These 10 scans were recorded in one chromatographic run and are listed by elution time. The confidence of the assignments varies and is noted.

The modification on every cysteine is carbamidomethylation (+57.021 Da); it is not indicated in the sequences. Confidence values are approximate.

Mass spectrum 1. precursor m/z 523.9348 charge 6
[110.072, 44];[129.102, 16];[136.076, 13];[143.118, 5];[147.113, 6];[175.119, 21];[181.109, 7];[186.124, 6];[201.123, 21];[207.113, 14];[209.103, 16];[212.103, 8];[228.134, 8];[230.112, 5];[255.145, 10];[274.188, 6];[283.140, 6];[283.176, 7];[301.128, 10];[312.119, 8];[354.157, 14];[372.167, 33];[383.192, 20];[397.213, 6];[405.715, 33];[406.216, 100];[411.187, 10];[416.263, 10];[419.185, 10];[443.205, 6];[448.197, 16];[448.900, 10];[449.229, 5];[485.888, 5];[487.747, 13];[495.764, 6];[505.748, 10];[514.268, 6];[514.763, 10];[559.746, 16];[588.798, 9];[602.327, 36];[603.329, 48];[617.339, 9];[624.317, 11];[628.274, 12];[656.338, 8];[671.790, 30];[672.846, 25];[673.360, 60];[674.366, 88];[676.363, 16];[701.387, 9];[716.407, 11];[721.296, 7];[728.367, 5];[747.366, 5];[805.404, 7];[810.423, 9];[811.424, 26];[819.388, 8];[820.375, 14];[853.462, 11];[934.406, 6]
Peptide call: AGTAPGKPGVEAAGGKN[Deamidated]GTTAPAGEHHVNQTVR, probability 80% / AGTAPGKPGVEAAGGKNGTTAPAGEHHVNQTVR as its M+1 isotope, probability 10%
A deamidated peptide is hard to tell from a heavier isotope of the unmodified one.
Neutral mass: 3137.565 Da
Matched peaks for the leading candidate: 110.072 [Imm-H], 175.119 [y1], 212.103 [b3-H2O], 230.112 [b3], 274.188 [y2], 283.140 [b4-H2O], 448.900 [y12+++], 495.764 [y8++], 588.798 [y10++], 617.339 [y5], 624.317 [y11++], 672.846 [y12++], 716.407 [y6], 853.462 [y7]

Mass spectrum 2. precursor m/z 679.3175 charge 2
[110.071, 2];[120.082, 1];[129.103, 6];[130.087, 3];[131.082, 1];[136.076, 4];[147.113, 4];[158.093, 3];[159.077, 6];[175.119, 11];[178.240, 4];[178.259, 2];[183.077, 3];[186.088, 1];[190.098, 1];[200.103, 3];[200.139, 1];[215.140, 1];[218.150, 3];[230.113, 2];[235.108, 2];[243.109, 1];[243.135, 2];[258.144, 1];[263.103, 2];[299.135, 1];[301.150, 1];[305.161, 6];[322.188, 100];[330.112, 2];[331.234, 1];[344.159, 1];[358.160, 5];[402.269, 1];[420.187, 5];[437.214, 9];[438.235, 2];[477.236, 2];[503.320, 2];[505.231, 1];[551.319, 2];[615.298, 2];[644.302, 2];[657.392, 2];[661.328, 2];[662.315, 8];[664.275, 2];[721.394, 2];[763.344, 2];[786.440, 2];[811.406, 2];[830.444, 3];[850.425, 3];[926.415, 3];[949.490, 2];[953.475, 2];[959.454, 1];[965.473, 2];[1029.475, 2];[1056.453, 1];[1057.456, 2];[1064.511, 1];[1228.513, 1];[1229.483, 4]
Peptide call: AQQAM[Oxidation]MELYQK as its M+1 isotope, probability 80%
Neutral mass: 1356.620 Da (M+1 peak)
Matched peaks: 129.103 [y1-H2O], 130.087 [y1-NH3], 136.076 [Imm-Y], 147.113 [y1], 183.077 [b2-NH3], 200.103 [b2], 258.144 [y2-NH3], 438.235 [y3], 551.319 [y4], 811.406 [y6], 965.473 [y8-CH4SO], 1029.475 [y8]

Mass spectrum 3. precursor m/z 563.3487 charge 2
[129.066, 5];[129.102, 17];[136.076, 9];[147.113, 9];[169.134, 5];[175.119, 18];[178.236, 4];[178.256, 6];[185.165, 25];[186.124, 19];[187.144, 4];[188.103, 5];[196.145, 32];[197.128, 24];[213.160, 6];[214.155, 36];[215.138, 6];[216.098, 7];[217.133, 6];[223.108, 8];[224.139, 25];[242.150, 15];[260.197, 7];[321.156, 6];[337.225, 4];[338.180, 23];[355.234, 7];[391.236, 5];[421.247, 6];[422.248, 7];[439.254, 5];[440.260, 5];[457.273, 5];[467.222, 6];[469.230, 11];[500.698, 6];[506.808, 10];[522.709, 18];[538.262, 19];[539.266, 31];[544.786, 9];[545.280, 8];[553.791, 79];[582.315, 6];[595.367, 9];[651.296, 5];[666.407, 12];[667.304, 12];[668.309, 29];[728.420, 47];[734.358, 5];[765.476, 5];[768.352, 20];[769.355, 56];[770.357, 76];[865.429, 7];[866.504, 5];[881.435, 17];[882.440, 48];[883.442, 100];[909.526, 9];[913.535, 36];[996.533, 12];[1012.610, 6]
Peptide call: IVGKPLEELK, probability 30% / LVGKPLEELK, probability 30%
These differ only by I and L, which have the same mass.
Neutral mass: 1124.683 Da
Matched peaks for the leading candidate: 129.102 [y1-H2O], 147.113 [y1], 185.165 [a2], 213.160 [b2], 260.197 [y2], 457.273 [y8++], 506.808 [y9++], 728.420 [y6], 866.504 [b8], 913.535 [y8], 1012.610 [y9]

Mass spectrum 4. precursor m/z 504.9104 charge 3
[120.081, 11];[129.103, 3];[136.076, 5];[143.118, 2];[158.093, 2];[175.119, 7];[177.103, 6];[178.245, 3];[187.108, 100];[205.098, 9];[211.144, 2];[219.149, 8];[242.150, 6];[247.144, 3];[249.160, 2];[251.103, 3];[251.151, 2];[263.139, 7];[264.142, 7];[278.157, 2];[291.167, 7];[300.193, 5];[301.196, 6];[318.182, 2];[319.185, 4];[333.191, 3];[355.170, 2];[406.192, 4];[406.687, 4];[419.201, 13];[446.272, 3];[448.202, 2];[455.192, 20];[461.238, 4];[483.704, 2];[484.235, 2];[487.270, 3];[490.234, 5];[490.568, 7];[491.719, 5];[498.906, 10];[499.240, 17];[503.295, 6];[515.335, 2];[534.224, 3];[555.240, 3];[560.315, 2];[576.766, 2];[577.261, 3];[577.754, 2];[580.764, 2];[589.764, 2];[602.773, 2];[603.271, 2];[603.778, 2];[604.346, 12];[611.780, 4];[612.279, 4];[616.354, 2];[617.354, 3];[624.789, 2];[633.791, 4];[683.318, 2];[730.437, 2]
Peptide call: FVIGGPQGDTGLTGR plus a calcium ion in place of two protons (+37.947 Da), site not determined, probability 75%
Neutral mass: 1511.709 Da
Matched peaks: 120.081 [Imm-F], 158.093 [y1-NH3], 175.119 [y1], 219.149 [a2], 247.144 [b2], 333.191 [y3], 446.272 [y4], 498.906 [precursor-H2O+++], 499.240 [precursor-NH3+++], 503.295 [y5], 604.346 [y6], 624.789 [y13-H2O++], 633.791 [y13++], 683.318 [y14++]

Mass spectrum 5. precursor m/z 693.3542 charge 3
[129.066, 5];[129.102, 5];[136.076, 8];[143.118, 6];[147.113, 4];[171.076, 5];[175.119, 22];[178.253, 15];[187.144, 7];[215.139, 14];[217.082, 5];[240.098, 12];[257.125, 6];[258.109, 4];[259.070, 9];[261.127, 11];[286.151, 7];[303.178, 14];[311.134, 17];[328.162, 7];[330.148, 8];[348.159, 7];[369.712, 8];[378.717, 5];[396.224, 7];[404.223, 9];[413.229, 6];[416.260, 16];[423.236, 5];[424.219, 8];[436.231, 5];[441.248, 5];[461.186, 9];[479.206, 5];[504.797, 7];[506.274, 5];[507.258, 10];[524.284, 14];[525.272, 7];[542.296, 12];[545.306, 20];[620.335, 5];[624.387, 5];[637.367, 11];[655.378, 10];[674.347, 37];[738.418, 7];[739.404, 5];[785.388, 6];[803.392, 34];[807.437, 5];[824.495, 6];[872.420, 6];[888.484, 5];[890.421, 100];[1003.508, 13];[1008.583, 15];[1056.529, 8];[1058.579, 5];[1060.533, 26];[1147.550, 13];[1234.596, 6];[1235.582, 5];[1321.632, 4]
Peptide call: QQAITITSSSGLSEEEIQR as its M+1 isotope, probability 99%
Modified residues: none; Chemical formula: C85H145N25O35; Monoisotopic mass: 2076.0335 Da; Neutral mass: 2077.041 Da (M+1 peak)
Matched peaks: 175.119 [y1], 187.144 [int(IT-CO)], 215.139 [int(IT)], 217.082 [int(SE)], 240.098 [b2-NH3], 257.125 [b2], 286.151 [y2-NH3], 303.178 [y2], 311.134 [b3-NH3], 328.162 [b3], 416.260 [y3], 423.236 [b4-H2O], 424.219 [b4-NH3], 441.248 [b4], 524.284 [b5-H2O], 525.272 [b5-NH3], 542.296 [b5], 545.306 [y4], 637.367 [b6-H2O], 655.378 [b6], 674.347 [y5], 738.418 [b7-H2O], 739.404 [b7-NH3], 785.388 [y6-H2O], 803.392 [y6], 872.420 [y7-H2O], 890.421 [y7], 1003.508 [y8], 1056.529 [b11-H2O], 1060.533 [y9], 1147.550 [y10], 1234.596 [y11], 1321.632 [y12]

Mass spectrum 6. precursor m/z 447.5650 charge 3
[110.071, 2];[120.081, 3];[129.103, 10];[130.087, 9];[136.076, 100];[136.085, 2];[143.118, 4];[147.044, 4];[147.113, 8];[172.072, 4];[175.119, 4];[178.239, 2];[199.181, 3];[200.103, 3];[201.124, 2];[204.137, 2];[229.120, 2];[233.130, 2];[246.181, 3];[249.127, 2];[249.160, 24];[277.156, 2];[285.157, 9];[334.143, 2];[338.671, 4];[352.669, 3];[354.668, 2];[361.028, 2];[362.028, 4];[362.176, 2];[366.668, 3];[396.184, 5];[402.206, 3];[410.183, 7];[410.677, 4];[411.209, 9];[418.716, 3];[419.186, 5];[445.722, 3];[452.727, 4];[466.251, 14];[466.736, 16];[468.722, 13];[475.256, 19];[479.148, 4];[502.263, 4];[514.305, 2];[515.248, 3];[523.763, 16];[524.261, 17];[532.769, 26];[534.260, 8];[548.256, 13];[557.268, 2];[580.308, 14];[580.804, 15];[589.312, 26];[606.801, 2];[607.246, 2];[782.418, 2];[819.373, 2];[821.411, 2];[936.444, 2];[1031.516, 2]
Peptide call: YLDLIVNPEVK and a calcium ion in place of two protons (+37.947 Da), position not fixed by the fragments, probability 90%
Neutral mass: 1339.673 Da
Matched peaks: 129.103 [y1-H2O], 130.087 [y1-NH3], 136.076 [Imm-Y], 147.113 [y1], 201.124 [int(LD-CO)], 229.120 [int(LD)], 246.181 [y2], 249.160 [a2], 277.156 [b2], 362.176 [y6++], 418.716 [y7++], 466.251 [y8-H2O++], 475.256 [y8++], 523.763 [y9-H2O++], 524.261 [y9-NH3++], 532.769 [y9++], 580.308 [y10-H2O++], 580.804 [y10-NH3++], 589.312 [y10++], 607.246 [y5-NH3]

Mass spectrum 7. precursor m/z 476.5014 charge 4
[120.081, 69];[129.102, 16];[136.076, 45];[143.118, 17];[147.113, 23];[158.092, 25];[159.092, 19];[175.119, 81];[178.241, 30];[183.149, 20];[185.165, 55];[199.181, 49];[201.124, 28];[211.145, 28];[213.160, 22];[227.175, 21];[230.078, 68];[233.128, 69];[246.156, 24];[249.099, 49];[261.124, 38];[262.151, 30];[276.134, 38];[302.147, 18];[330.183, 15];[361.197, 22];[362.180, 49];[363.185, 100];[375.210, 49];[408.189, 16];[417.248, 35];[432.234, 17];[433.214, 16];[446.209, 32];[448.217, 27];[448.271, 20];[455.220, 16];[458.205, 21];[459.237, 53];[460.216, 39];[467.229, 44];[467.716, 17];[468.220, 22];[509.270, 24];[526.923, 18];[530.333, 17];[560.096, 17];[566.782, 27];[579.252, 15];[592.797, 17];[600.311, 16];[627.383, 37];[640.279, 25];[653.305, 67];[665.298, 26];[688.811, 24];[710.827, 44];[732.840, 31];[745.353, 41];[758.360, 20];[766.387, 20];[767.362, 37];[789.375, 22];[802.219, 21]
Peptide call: VLILDEPTAVLTPQEAR with a calcium ion in place of two protons (+37.947 Da); the site is not settled, probability 40%
Neutral mass: 1901.976 Da
Matched peaks: 158.092 [y1-NH3], 175.119 [y1], 185.165 [a2], 213.160 [b2], 246.156 [y2], 600.311 [y5], 732.840 [y13++], 789.375 [y14++]

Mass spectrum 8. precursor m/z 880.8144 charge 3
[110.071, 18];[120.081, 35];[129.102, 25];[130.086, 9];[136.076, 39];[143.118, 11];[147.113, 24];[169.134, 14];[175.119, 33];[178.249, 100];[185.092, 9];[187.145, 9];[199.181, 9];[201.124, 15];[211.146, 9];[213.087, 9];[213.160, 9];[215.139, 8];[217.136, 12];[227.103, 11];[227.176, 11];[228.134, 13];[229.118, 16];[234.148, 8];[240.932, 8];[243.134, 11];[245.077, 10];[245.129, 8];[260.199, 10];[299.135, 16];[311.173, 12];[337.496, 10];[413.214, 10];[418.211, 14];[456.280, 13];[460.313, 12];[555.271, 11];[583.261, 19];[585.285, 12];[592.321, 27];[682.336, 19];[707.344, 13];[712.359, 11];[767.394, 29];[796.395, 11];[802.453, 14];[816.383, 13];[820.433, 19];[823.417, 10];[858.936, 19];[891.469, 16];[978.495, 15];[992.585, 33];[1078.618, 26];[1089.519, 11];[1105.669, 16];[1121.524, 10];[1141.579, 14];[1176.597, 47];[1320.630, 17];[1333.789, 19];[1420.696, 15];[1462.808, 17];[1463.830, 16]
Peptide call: ALVNRPEVLILDEPTSALDFAAQR as its M+2 isotope, probability 90%
Modified residues: none; Chemical formula: C117H192N32O37; Monoisotopic mass: 2637.4126 Da; Neutral mass: 2639.421 Da (M+2 peak)
Matched peaks: 120.081 [Imm-F], 175.119 [y1], 418.211 [int(FAAQ)], 585.285 [int(PTSALD)], 592.321 [y5], 707.344 [y6], 767.394 [y14++], 820.433 [y7], 891.469 [y8], 978.495 [y9], 992.585 [b9], 1105.669 [b10], 1176.597 [y11], 1333.789 [b12], 1420.696 [y13], 1462.808 [b13]

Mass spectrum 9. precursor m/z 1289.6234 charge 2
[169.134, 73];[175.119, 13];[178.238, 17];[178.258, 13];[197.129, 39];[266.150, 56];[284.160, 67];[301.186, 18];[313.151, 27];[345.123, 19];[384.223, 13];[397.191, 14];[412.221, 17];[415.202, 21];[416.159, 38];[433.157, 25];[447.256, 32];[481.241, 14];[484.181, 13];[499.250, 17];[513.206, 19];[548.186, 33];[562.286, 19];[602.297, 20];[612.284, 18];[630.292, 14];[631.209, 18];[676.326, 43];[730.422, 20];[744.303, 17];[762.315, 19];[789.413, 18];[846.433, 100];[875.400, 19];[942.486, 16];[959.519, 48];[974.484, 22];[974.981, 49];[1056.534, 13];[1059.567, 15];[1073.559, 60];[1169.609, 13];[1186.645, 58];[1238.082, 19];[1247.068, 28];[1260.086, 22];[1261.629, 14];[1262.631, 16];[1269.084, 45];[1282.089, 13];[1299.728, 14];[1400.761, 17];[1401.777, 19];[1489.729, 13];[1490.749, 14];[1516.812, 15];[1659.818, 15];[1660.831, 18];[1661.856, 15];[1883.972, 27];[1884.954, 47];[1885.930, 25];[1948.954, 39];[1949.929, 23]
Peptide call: SGAPVSMPGMM[Oxidation]DTILNLGLNDNSVK as its M+1 isotope, probability 60% / SGAPVSMPGM[Oxidation]MDTILNLGLNDNSVK as its M+1 isotope, probability 40%
The fragments leave the site open.
Neutral mass: 2577.232 Da (M+1 peak)
Matched peaks for the leading candidate: 266.150 [int(PVS-H2O)], 284.160 [int(PVS)], 313.151 [b4], 384.223 [a5], 412.221 [b5], 415.202 [int(PVSM)], 433.157 [int(PGMM[Oxidation])], 447.256 [y4], 481.241 [b6-H2O], 499.250 [b6], 548.186 [int(PGMM[Oxidation]D)], 562.286 [y5], 602.297 [a7], 612.284 [b7-H2O], 630.292 [b7], 676.326 [y6], 789.413 [y7], 846.433 [y8], 942.486 [y9-NH3], 959.519 [y9], 974.484 [y18++], 974.981 [y18++ 13C], 1056.534 [y10-NH3], 1073.559 [y10], 1169.609 [y11-NH3], 1186.645 [y11], 1299.728 [y12]

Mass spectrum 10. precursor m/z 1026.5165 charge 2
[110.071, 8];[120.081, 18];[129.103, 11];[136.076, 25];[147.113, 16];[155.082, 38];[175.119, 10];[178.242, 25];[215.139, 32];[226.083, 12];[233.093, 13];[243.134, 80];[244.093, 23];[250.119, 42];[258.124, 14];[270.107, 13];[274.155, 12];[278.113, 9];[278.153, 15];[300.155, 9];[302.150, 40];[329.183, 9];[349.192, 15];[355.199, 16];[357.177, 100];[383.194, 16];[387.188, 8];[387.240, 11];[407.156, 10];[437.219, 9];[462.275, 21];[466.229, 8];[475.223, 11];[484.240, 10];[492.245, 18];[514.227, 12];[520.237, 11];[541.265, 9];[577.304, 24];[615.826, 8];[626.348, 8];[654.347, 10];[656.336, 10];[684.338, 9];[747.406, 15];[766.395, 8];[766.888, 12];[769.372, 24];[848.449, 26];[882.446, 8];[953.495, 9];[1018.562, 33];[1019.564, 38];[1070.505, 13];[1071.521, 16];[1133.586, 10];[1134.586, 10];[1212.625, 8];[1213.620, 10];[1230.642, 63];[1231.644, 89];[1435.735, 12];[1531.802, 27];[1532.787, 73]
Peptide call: IENYPGFPDGITGIDLAMK as its M+1 isotope, probability 99%
Modified residues: none; Chemical formula: C93H143N21O29S; Monoisotopic mass: 2050.0081 Da; Neutral mass: 2051.018 Da (M+1 peak)
Matched peaks: 120.081 [Imm-F], 129.103 [y1-H2O], 136.076 [Imm-Y], 147.113 [y1], 155.082 [int(PG)], 215.139 [a2], 226.083 [int(EN-H2O)], 243.134 [b2], 244.093 [int(EN)], 250.119 [int(NY-CO)], 270.107 [int(PDG)], 278.113 [int(NY)], 278.153 [y2], 300.155 [int(DLA)], 302.150 [int(PGF)], 329.183 [a3], 349.192 [y3], 357.177 [b3], 383.194 [int(PDGI)], 387.188 [int(DGIT)], 407.156 [int(ENY)], 462.275 [y4], 484.240 [int(PDGIT)], 492.245 [a4], 514.227 [int(PGFPD)], 520.237 [b4], 541.265 [int(PDGITG)], 577.304 [y5], 615.826 [y12++], 747.406 [y7], 766.395 [y15++], 848.449 [y8], 1018.562 [y10], 1019.564 [y10 13C], 1133.586 [y11], 1134.586 [y11 13C], 1212.625 [y12-H2O], 1213.620 [y12-NH3], 1230.642 [y12], 1231.644 [y12 13C]

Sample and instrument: The sample was prepared from Moorella thermoacetica ATCC 39073. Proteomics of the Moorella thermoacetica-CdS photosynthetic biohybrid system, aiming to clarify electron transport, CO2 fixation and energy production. Proteins extracted with 1% SDS and 8 M urea, sonicated, trypsin digested, C18 spin column cleanup; EASY-nano-LC 1200 coupled to Orbitrap Fusion Lumos, DDA, label-free. Sample conditions: strain: ATCC 39073. Digestion of the proteins employed trypsin. The fragmentation method was HCD, and the measurements were made on Orbitrap Fusion Lumos.